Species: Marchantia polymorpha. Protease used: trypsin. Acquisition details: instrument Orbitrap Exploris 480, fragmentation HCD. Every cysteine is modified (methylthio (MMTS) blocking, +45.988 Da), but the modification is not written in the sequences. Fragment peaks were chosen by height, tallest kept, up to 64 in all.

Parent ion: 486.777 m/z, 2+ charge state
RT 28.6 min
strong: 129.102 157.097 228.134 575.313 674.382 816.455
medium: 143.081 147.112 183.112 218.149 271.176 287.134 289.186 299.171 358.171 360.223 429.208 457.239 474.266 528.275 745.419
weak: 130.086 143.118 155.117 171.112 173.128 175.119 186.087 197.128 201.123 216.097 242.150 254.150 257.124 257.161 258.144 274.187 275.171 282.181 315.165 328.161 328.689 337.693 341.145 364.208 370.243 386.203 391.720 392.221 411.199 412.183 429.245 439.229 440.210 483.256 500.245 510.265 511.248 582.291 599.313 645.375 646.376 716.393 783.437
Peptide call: GVAAVTNAAAK 0.99
Modifications: none | Chemical formula: C41H73N13O14 | Explained intensity: 84% | Backbone bonds with an ion: 9 of 10 | Protein: CRAL-TRIO domain-containing protein (AXG93_725s1190, A0A176WE05) | Residues: 314-324 | Neutral mass: 971.539 Da | Specificity: one end was not made by the enzyme
Peak assignments:
y1 147.11
y2 218.15
y3 289.19
y4 360.22
y5 474.27
y6 575.31
y7 674.38
y7++ 337.69
y8 745.42
y9 816.46
b2 157.10
b3 228.13
b4 299.17
y1-NH3 130.09
y2-NH3 201.12
y3-H2O 271.18
y5-NH3 457.24
y7-H2O++ 328.69
y8-H2O++ 364.21
a2 129.10
int AA 143.08
int VA-CO 143.12
int VA 171.11
int NA 186.09
int TN 216.10
int VAA 242.15
int NAA 257.12
int TNA 287.13
int VTN 315.17
int NAAA 328.16
int TNAA 358.17
int AVTN 386.20